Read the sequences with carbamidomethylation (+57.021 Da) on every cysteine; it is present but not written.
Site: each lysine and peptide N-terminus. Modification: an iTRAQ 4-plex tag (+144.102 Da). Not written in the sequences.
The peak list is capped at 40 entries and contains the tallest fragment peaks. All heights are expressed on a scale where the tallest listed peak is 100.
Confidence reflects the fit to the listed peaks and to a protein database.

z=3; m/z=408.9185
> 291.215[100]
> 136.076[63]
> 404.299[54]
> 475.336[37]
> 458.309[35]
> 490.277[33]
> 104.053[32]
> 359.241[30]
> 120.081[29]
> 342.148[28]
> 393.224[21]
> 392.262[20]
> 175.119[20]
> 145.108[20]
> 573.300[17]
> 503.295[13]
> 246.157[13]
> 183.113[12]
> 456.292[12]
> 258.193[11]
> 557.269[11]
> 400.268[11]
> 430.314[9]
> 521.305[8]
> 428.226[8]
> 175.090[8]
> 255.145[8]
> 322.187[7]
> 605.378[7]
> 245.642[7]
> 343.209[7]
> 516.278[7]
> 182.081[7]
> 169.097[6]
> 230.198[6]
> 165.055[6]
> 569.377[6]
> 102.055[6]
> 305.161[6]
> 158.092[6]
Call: TIVFVETK
Confidence: 50%
Next best: TLVFVETK - 50%
The I/L forms fit the peaks equally well.
Measured neutral mass: 1223.734 Da
Fragment annotation (first sequence):
> 291.215[100] (y1)
> 136.076[63] (none)
> 404.299[54] (none)
> 475.336[37] (none)
> 458.309[35] (b3)
> 490.277[33] (none)
> 104.053[32] (none)
> 359.241[30] (b2)
> 120.081[29] (imm F)
> 342.148[28] (none)
> 393.224[21] (none)
> 392.262[20] (y2)
> 175.119[20] (none)
> 145.108[20] (intact tag)
> 573.300[17] (none)
> 503.295[13] (y3-H2O)
> 246.157[13] (b1)
> 183.113[12] (none)
> 456.292[12] (none)
> 258.193[11] (none)
> 557.269[11] (none)
> 400.268[11] (none)
> 430.314[9] (a3)
> 521.305[8] (y3)
> 428.226[8] (none)
> 175.090[8] (none)
> 255.145[8] (none)
> 322.187[7] (none)
> 605.378[7] (b4)
> 245.642[7] (none)
> 343.209[7] (none)
> 516.278[7] (none)
> 182.081[7] (none)
> 169.097[6] (none)
> 230.198[6] (none)
> 165.055[6] (none)
> 569.377[6] (none)
> 102.055[6] (imm E)
> 305.161[6] (none)
> 158.092[6] (none)

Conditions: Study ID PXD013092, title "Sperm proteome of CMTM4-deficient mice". Origin (species): Mus musculus. Sample conditions: material: sperm; itraq mix: Cmtm4 knockout and wild type. Enzyme: trypsin. Instrument = Q Exactive.